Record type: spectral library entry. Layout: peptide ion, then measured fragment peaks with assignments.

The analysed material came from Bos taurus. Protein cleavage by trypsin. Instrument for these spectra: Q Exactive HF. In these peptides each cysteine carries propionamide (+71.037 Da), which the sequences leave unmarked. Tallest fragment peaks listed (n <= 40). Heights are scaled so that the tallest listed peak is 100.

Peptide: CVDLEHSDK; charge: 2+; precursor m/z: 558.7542
```text
- (84.081, 37) <immonium K-NH3>
- (86.097, 25) <immonium L/I>
- (94.567, 8)
- (101.071, 8)
- (104.017, 69)
- (110.071, 14) <immonium H>
- (129.103, 42) <y1-H2O>
- (130.032, 9)
- (130.086, 16) <y1-NH3>
- (141.102, 8)
- (147.058, 31) <a1>
- (147.113, 44) <y1>
- (169.097, 16)
- (175.054, 8)
- (175.091, 16)
- (175.119, 25)
- (199.145, 9)
- (227.138, 9)
- (244.093, 18)
- (246.128, 100) <a2>
- (246.179, 17)
- (274.123, 15) <b2>
- (285.155, 11)
- (295.479, 8)
- (299.106, 8)
- (299.173, 8)
- (303.567, 13)
- (337.485, 8)
- (341.183, 9)
- (344.159, 8)
- (349.172, 17) <y3>
- (389.152, 11) <b3>
- (417.218, 11)
- (470.223, 12)
- (486.232, 18) <y4>
- (494.264, 9)
- (550.236, 19) <precursor-NH3^2>
- (615.274, 9) <y5>
- (843.385, 55) <y7>
- (996.458, 10)
```
Assignment confidence: confident

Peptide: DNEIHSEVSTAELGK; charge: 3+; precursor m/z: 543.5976
```text
- (120.081, 100)
- (129.102, 73) <y1-H2O>
- (130.086, 17) <y1-NH3>
- (131.118, 10)
- (136.076, 12)
- (143.118, 11)
- (147.113, 28) <y1>
- (171.113, 21)
- (175.119, 26)
- (185.055, 10)
- (204.135, 17) <y2>
- (217.097, 18)
- (242.150, 14)
- (243.132, 9)
- (260.198, 22)
- (284.196, 53)
- (317.219, 24) <y3>
- (333.192, 12)
- (373.281, 22)
- (422.737, 20)
- (425.263, 9)
- (427.182, 10)
- (446.259, 10) <y4>
- (517.299, 23) <y5>
- (526.276, 9)
- (570.284, 12) <y11-H2O^2>
- (579.292, 12) <y11^2>
- (610.294, 11)
- (618.345, 18) <y6>
- (705.379, 33) <y7>
- (716.376, 42)
- (790.298, 10)
- (805.365, 12)
- (808.328, 9)
- (809.318, 11)
- (825.346, 9) <b7>
- (826.366, 37)
- (844.473, 29)
- (924.405, 11) <b8>
- (940.417, 18)
```
Assignment confidence: confident